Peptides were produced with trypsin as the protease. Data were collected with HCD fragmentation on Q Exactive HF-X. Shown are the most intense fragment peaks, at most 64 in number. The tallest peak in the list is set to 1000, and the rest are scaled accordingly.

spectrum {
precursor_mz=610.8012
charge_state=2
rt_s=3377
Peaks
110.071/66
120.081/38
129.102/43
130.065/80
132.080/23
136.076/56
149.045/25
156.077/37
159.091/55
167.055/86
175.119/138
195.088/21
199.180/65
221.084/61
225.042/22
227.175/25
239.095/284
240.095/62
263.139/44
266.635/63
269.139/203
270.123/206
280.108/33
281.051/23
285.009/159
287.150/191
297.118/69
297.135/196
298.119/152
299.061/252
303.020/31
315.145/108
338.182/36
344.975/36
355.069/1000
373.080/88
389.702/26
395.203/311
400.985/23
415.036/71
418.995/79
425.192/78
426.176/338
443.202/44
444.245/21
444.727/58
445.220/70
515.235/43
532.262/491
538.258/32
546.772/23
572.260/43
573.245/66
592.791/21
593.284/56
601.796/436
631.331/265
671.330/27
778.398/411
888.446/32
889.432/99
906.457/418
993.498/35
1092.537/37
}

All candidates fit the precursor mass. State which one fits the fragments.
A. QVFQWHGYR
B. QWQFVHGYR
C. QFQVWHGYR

Which one? B, QWQFVHGYR. How many b and y ions match? 7 for A, 13 for B and 7 for C.

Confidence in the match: 0.99
Labelled peaks:
y1 +R 175.12
y2 +Y 338.18
y3 +G 395.20
y4 +H 532.26
y4 2+ 266.64
y5 +V 631.33
y6 +F 778.40
y6 2+ 389.70
y7 +Q 906.46
y8 +W 1092.54
y8 2+ 546.77
b2 +QW 315.15
b3 +Q 443.20
y4-NH3 515.24
y7-NH3 889.43
y7-NH3 2+ 445.22
y8-NH3 2+ 538.26
b2-H2O 297.14
b2-NH3 298.12
b3-H2O 425.19
b3-NH3 426.18
b4-H2O 572.26
b4-NH3 573.25
b5-H2O 671.33
a2 287.15
parent-H2O 2+ 601.80
int. HG 195.09
immonium H 110.07
immonium F 120.08
immonium Y 136.08
immonium W 159.09